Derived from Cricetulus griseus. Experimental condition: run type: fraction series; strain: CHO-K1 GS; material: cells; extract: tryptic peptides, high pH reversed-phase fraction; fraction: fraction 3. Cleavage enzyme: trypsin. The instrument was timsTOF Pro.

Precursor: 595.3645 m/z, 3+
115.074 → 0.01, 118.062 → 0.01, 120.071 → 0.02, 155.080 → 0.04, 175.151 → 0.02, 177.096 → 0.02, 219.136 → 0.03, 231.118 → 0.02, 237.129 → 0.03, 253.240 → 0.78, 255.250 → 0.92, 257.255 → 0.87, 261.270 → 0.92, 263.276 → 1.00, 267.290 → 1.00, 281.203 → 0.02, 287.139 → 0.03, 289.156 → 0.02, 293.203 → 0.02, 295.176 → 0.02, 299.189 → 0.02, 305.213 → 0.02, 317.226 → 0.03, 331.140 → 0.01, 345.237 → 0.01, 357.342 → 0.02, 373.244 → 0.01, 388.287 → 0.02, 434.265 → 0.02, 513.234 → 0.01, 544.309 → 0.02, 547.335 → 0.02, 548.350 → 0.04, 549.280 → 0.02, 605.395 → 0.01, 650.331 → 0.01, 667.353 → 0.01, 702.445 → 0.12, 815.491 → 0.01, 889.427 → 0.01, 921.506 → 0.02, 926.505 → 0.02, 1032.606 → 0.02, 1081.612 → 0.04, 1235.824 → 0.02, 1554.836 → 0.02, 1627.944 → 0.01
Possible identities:
- [+304.2071]-EDTK[+304.2071]PGPK[+304.2071], probability 90%
Chemical formula: C61[13C]21H137N13[15N]6O23; Calculated monoisotopic mass: 1783.0661 Da; Error: +3.1 ppm; Explained intensity: 3%; Cleavages seen: 4 of 7
Labelled peaks:
m/z 305.21: intact tag
m/z 549.28: b2
m/z 605.40: y3
m/z 650.33: b3
m/z 702.45: y4